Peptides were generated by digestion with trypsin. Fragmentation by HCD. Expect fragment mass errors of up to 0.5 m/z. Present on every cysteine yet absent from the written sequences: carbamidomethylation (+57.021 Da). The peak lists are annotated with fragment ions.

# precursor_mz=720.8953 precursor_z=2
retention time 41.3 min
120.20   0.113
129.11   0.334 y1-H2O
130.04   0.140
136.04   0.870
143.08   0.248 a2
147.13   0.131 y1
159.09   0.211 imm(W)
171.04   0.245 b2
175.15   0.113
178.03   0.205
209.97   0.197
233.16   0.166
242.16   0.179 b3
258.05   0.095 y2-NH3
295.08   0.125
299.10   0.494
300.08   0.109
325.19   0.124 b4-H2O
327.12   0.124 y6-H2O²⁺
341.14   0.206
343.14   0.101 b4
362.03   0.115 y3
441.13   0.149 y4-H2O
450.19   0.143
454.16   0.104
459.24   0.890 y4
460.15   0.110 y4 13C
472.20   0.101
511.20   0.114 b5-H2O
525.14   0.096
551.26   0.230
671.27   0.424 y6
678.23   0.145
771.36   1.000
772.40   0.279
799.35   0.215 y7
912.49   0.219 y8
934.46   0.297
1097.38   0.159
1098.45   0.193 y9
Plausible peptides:
#1 AVATWLKPDPSQK: 99%
Mods: none; Molecular formula: C66H105N17O19; Theoretical neutral mass: 1439.7773 Da; Precursor mass error: -0.8 ppm; Explained intensity: 44%; Measured neutral mass: 1439.776 Da; Termini: one end was not made by the enzyme